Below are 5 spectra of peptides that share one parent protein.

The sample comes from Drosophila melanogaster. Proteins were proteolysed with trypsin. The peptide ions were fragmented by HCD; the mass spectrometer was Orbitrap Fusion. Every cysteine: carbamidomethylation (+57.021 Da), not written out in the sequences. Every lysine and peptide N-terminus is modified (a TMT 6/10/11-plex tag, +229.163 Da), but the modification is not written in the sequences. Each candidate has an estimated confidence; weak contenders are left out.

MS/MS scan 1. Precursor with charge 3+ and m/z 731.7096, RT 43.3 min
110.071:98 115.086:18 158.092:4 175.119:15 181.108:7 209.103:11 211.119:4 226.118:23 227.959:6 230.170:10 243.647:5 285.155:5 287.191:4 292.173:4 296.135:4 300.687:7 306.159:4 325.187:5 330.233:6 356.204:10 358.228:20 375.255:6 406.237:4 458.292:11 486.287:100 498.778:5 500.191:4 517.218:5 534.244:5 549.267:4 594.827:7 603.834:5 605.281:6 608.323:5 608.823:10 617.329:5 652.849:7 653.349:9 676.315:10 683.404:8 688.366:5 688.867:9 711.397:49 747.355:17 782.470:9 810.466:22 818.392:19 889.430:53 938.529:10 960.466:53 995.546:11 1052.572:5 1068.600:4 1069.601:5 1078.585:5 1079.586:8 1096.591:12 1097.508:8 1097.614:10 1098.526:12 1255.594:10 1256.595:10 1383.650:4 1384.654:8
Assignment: GAQPQVQGTHAAAAAANNMR, firm
What each peak is: 110.071: Imm-H, 158.092: y(1)-NH3, 175.119: y(1), 181.108: int HA-CO, 209.103: int HA, 226.118: int QP, 230.170: tag ion, 285.155: int VQG, 287.191: b(1), 296.135: int GTH, 306.159: y(2), 325.187: int PQV, 330.233: a(2), 358.228: b(2), 458.292: a(3), 486.287: b(3), 517.218: y(4)-NH3, 534.244: y(4), 549.267: y(11)^2+, 605.281: y(5), 608.323: b(10)-H2O^2+, 617.329: b(10)^2+, 652.849: b(11)^2+, 653.349: b(11)^2+ M+1, 676.315: y(6), 683.404: a(5), 688.366: b(12)^2+, 711.397: b(5), 747.355: y(7), 782.470: a(6), 810.466: b(6), 818.392: y(8), 889.430: y(9), 938.529: b(7), 960.466: y(10), 995.546: b(8), 1068.600: a(9), 1069.601: a(9) M+1, 1078.585: b(9)-H2O, 1096.591: b(9), 1255.594: y(13), 1256.595: y(13) M+1, 1383.650: y(14)

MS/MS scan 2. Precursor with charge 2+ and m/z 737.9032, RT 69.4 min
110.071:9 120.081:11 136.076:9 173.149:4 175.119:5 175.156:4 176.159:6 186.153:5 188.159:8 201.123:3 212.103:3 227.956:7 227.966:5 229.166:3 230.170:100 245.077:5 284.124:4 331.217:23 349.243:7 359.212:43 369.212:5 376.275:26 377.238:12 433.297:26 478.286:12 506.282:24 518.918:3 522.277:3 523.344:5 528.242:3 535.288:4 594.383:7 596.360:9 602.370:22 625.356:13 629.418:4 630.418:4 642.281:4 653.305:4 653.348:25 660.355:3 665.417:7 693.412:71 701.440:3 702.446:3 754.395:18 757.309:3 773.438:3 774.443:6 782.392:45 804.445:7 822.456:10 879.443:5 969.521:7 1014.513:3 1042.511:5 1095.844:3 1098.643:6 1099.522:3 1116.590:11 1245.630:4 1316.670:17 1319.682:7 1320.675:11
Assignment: EFFEPYGK, firm
What each peak is: 120.081: Imm-F, 136.076: Imm-Y, 230.170: tag ion, 331.217: a(1), 359.212: b(1), 376.275: y(1), 433.297: y(2), 478.286: a(2), 506.282: b(2), 596.360: y(3), 625.356: a(3), 653.348: b(3), 693.412: y(4), 754.395: a(4), 782.392: b(4), 804.445: y(5)-H2O, 822.456: y(5), 879.443: b(5), 969.521: y(6), 1014.513: a(6), 1042.511: b(6), 1099.522: b(7), 1116.590: y(7)

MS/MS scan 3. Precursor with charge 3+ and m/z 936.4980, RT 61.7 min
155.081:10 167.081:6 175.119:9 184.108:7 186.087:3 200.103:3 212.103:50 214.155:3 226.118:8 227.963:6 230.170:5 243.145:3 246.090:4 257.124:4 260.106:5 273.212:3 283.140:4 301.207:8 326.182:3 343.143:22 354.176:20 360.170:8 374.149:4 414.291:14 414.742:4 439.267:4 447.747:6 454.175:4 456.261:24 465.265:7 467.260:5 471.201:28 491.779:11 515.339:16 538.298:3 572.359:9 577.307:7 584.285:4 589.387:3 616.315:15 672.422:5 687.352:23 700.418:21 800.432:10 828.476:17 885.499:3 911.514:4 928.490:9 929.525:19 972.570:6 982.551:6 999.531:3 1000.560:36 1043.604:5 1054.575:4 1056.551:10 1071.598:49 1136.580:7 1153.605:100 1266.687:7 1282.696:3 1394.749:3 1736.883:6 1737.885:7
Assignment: AITGQQTAAPNMQIPGAQIAGGAQQR, firm
What each peak is: 155.081: int PG, 175.119: y(1), 184.108: int PN-CO, 186.087: int GQ, 200.103: int AQ, 212.103: int PN, 226.118: int PGA, 230.170: tag ion, 246.090: int NM, 257.124: int QQ, 260.106: int MQ, 273.212: a(1), 283.140: int APN, 301.207: b(1), 343.143: int PNM, 354.176: int AAPN, 374.149: int NMQ, 414.291: b(2), 467.260: int PGAQI, 471.201: int PNMQ, 515.339: b(3), 538.298: int PGAQIA, 572.359: b(4), 577.307: y(12)^2+, 584.285: int PNMQI, 616.315: y(6), 672.422: a(5), 687.352: y(7), 700.418: b(5), 800.432: y(8), 828.476: b(6), 911.514: b(7)-H2O, 928.490: y(9), 929.525: b(7), 972.570: a(8), 982.551: b(8)-H2O, 999.531: y(10), 1000.560: b(8), 1043.604: a(9), 1054.575: b(9)-NH3, 1056.551: y(11), 1071.598: b(9), 1136.580: y(12)-NH3, 1153.605: y(12), 1266.687: y(13), 1282.696: b(11), 1394.749: y(14), 1736.883: y(17), 1737.885: y(17) M+1

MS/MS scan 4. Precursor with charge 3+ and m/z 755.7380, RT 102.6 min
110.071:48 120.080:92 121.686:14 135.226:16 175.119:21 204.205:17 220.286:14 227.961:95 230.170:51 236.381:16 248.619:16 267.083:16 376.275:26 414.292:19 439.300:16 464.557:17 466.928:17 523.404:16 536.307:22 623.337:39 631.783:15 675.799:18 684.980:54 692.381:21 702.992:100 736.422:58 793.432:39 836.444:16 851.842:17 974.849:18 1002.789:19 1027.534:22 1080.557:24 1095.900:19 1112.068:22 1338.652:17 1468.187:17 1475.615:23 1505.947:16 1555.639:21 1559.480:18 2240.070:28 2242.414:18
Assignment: AIYDTFSAFGNILSCK, firm
What each peak is: 120.080: Imm-F, 230.170: tag ion, 376.275: y(1), 414.292: b(2), 536.307: y(2), 623.337: y(3), 692.381: b(4), 736.422: y(4), 793.432: b(5), 1027.534: b(7), 1080.557: b(8)-H2O

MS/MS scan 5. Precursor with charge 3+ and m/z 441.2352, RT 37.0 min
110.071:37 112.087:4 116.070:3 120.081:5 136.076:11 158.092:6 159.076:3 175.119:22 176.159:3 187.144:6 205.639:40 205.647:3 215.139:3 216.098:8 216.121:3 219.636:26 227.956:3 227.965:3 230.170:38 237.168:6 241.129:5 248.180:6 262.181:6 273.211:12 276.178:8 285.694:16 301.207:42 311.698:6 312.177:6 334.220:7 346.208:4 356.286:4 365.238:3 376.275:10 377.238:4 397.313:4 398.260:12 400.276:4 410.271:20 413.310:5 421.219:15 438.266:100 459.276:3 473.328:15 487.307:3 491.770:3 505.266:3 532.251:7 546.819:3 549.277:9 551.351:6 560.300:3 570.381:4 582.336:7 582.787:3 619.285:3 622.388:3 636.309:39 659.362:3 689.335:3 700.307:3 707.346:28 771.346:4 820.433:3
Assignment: AHLASQYM(ox)R, firm
What each peak is: 110.071: Imm-H, 112.087: Imm-R-NH3, 136.076: Imm-Y, 158.092: y(1)-NH3, 159.076: int AS, 175.119: y(1), 216.098: int SQ, 219.636: b(2)^2+, 230.170: tag ion, 273.211: a(1), 276.178: b(3)^2+, 301.207: b(1), 311.698: b(4)^2+, 346.208: b(5)-H2O^2+, 410.271: a(2), 421.219: y(3)-CH4SO, 438.266: b(2), 491.770: b(7)-H2O^2+, 549.277: y(4)-CH4SO, 551.351: b(3), 622.388: b(4), 636.309: y(5)-CH4SO, 700.307: y(5), 707.346: y(6)-CH4SO, 771.346: y(6), 820.433: y(7)-CH4SO

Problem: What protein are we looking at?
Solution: Polyadenylate-binding protein (pAbp, P21187).

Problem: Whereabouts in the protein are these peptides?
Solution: AIYDTFSAFGNILSCK (105-120), EFFEPYGK (201-208), AHLASQYMR (370-378), GAQPQVQGTHAAAAAANNMR (469-488), AITGQQTAAPNMQIPGAQIAGGAQQR (494-519).

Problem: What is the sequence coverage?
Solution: Out of 634 residues, 79; that is 12%.